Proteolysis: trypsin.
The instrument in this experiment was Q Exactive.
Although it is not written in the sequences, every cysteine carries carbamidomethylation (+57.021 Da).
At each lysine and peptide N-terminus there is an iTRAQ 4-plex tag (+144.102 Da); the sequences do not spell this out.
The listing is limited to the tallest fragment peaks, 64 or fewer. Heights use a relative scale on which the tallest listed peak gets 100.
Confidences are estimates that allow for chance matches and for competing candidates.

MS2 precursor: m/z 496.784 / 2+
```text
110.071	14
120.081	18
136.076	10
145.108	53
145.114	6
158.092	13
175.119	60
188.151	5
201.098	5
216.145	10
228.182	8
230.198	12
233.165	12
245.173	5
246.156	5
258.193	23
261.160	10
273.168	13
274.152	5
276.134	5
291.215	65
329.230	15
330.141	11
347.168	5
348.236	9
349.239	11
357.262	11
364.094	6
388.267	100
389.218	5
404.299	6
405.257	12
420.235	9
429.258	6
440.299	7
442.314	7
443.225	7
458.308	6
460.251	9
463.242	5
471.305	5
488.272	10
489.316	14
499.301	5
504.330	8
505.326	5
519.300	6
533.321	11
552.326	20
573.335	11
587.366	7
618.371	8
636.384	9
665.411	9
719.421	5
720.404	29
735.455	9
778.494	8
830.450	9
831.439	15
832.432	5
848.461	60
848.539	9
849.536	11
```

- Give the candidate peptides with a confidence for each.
  1) QFLLGDR 0.95

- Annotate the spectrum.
  175.12 [y1]; 347.17 [y3]; 460.25 [y4]; 573.34 [y5]; 720.40 [y6]; 273.17 [b1]; 420.24 [b2]; 533.32 [b3]; 158.09 [y1-NH3]; 330.14 [y3-NH3]; 443.23 [y4-NH3]; 245.17 [a1]; 505.33 [a3]; 488.27 [precursor-NH3++]; 120.08 [Imm-F]; 145.11 [cleaved tag]

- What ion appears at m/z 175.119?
  The peak at m/z 175.119 comes from y1, that is, the last residue (R), charge 1+.

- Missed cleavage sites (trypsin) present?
  It has none.